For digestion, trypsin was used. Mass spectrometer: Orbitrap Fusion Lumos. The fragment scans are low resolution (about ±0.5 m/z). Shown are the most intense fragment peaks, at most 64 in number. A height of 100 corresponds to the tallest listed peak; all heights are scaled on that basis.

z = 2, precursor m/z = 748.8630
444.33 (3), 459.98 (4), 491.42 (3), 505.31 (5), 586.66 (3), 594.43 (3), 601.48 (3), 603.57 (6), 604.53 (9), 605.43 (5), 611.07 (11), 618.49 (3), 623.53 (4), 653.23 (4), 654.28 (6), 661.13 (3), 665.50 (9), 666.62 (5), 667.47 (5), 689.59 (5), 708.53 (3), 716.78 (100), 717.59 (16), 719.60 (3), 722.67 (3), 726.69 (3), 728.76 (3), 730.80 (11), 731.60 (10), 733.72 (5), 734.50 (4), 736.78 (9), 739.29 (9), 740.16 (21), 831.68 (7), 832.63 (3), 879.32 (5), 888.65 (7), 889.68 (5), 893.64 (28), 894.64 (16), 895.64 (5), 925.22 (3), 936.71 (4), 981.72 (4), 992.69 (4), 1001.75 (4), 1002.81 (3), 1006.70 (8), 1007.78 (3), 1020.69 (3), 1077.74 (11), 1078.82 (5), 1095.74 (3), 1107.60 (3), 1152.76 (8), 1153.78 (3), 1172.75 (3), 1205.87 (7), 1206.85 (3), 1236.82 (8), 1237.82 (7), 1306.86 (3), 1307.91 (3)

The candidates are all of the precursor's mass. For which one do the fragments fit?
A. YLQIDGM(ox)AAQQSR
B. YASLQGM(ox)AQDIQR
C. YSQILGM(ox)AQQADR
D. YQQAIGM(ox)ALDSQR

D = YQQAIGM(ox)ALDSQR. In terms of matched b and y ions, the counts are 3 for A, 2 for B, 3 for C and 15 for D.

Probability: 99%
Interpreted peaks:
- 491.42: b4
- 601.48: y5-NH3
- 604.53: b5
- 618.49: y5
- 689.59: y6
- 740.16: p-H2O^2+
- 893.64: y8
- 894.64: y8 M+1
- 992.69: b9
- 1006.70: y9
- 1007.78: y9 M+1
- 1077.74: y10
- 1078.82: y10 M+1
- 1107.60: b10
- 1205.87: y11
- 1206.85: y11 M+1